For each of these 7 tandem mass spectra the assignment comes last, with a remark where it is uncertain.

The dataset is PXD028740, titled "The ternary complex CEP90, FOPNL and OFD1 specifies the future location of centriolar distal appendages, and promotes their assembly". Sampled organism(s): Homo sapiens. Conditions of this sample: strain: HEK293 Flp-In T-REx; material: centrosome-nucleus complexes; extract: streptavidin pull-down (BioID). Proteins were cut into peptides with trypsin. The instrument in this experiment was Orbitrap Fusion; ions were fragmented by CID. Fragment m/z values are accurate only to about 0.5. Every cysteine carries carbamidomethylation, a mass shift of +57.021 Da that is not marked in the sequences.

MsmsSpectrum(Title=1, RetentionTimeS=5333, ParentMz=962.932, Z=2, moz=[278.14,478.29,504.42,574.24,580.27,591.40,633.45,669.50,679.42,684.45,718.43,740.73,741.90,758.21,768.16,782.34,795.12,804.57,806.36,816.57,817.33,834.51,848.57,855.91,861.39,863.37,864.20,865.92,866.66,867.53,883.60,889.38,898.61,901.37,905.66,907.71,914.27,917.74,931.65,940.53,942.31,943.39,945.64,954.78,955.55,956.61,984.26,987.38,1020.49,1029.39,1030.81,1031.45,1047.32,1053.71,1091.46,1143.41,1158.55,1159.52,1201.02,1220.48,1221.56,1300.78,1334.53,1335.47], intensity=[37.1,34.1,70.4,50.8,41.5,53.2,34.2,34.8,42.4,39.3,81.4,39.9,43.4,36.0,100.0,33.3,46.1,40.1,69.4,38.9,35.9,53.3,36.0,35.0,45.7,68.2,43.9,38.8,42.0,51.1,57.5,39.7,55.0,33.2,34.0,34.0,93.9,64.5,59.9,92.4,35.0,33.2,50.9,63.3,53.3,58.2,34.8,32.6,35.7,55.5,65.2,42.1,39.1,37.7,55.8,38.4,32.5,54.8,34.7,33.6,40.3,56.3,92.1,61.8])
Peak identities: 478.29: b4, 504.42: y4, 591.40: b5, 718.43: y6, 834.51: b7, 1091.46: y9, 1220.48: y10, 1334.53: y11, 1335.47: y11 13C
Candidate: SIYNLNEDEELTHYGQ
P(correct): 99%

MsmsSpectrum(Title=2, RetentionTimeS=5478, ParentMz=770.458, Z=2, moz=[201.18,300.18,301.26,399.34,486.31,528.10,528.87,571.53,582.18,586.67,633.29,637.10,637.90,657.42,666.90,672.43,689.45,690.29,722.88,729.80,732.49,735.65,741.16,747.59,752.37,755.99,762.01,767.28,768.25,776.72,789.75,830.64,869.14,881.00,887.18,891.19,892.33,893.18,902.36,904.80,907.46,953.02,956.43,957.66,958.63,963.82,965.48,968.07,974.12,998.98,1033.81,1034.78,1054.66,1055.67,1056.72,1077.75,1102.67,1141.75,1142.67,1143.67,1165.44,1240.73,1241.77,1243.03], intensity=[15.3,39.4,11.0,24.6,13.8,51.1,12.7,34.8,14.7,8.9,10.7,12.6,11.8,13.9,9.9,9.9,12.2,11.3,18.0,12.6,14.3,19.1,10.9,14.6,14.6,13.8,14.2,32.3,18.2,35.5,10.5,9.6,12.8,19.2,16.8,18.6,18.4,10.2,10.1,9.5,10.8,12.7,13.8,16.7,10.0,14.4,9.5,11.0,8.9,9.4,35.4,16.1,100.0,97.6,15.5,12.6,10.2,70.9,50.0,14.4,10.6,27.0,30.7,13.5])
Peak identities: 201.18: b2, 300.18: b3, 399.34: b4, 486.31: b5, 528.10: y10(2+), 571.53: y11(2+), 957.66: y9, 958.63: y9 13C, 1054.66: y10, 1141.75: y11, 1142.67: y11 13C, 1240.73: y12
Candidate: SLVVSPGQQTLLGLK
P(correct): 70%

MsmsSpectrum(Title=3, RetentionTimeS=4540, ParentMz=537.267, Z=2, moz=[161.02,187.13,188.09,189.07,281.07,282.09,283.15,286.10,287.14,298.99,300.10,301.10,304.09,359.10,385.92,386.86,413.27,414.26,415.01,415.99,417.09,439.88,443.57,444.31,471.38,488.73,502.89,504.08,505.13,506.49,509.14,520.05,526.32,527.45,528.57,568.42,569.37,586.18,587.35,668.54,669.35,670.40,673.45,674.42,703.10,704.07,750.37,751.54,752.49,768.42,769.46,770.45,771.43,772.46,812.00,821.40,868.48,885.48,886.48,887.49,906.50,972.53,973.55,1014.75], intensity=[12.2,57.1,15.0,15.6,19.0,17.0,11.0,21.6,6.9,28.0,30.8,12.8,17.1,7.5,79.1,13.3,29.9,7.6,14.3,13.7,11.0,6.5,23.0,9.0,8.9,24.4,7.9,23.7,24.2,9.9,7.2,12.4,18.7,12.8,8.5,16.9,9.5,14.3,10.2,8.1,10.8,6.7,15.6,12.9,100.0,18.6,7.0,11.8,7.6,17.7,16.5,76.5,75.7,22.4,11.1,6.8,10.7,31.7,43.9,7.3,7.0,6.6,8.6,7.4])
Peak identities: 161.02: a2, 189.07: b2, 286.10: b3-H2O, 300.10: y3, 304.09: b3, 385.92: y7(2+), 413.27: y4, 414.26: y4 13C, 526.32: y5, 673.45: y6, 770.45: y7, 885.48: y8, 972.53: y9
Candidate: TSDPFILSGH
P(correct): 99%

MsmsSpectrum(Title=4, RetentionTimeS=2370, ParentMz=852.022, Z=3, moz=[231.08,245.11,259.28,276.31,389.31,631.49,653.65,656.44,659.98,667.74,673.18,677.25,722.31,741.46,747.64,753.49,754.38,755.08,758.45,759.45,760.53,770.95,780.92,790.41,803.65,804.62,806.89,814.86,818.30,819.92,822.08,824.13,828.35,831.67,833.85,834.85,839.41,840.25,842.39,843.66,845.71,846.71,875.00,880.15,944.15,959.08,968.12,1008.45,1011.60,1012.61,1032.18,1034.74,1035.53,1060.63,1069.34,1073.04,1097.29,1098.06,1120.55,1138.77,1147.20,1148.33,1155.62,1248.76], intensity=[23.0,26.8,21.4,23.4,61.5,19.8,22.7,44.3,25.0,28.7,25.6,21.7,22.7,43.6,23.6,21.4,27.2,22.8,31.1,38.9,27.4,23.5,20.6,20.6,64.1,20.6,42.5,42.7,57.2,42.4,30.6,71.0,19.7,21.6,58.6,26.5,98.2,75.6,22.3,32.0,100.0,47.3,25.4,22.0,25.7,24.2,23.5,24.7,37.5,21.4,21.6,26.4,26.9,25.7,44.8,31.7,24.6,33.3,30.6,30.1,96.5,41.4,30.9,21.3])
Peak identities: 245.11: b2, 677.25: y5, 747.64: y13(2+), 790.41: y6, 818.30: b9, 845.71: precursor-H2O(3+), 1011.60: y19(2+), 1069.34: y20(2+)
Candidate: DEATDGGGDNKEGEDSSVIHYDDK via the M+1 peak
P(correct): 25%

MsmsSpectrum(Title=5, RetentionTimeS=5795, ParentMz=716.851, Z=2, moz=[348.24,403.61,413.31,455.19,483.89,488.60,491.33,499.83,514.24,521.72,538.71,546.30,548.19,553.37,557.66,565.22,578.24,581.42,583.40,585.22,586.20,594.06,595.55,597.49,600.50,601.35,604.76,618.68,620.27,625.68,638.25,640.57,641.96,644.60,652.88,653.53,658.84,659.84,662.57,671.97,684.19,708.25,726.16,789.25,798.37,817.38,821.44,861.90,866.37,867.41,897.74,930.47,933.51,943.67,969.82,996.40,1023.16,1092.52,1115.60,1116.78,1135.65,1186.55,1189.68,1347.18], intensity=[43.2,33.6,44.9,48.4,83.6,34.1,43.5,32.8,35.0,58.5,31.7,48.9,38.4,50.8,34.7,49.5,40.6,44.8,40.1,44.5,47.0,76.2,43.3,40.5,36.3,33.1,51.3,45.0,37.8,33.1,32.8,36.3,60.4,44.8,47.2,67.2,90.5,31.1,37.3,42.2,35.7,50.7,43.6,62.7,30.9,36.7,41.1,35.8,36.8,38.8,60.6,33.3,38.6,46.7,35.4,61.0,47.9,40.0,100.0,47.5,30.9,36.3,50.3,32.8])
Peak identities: none made
Candidate: unknown

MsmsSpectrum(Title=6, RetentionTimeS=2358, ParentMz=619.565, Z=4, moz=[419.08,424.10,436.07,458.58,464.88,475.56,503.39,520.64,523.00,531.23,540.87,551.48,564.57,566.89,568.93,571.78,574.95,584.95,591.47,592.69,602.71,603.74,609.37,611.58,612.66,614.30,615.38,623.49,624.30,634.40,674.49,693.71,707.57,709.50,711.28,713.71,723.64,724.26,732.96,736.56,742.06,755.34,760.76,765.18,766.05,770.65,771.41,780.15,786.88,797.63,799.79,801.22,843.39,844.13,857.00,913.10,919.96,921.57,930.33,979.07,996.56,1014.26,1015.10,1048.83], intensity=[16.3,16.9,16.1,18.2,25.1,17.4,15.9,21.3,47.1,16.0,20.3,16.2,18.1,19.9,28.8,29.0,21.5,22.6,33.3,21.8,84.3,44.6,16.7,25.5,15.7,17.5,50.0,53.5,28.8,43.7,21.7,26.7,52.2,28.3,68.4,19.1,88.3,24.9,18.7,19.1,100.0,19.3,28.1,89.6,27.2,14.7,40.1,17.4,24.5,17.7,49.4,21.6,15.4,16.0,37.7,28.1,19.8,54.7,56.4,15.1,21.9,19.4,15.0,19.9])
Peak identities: 615.38: precursor-H2O(4+), 623.49: b11(2+), 634.40: y6, 707.57: b13(2+), 799.79: b15(2+), 857.00: b16(2+), 921.57: b17(2+)
Candidate: RPPNSVVTQHEPAGQNEKPVGSF
P(correct): 99%

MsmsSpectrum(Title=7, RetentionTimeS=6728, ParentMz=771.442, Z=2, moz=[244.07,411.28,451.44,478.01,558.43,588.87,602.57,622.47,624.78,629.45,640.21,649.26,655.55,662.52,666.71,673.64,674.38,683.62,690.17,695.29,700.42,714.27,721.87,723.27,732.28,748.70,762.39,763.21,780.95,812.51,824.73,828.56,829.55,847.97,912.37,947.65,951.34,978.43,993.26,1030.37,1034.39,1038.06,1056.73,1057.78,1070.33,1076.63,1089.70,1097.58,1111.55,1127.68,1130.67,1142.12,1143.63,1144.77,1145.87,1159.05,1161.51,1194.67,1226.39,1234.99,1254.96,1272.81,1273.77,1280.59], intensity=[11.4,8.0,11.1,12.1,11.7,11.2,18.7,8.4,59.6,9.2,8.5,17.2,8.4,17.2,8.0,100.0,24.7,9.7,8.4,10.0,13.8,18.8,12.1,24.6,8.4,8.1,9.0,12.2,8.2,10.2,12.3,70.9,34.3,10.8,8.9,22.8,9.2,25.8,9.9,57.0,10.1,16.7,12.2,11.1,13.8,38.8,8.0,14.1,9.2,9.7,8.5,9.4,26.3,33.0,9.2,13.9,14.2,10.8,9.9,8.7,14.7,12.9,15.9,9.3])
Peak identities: 714.27: b7, 762.39: precursor-H2O(2+), 828.56: y8, 829.55: y8 13C, 1056.73: y10, 1143.63: y11, 1272.81: y12
Candidate: GVLESDLPSAVTLLK
P(correct): 50%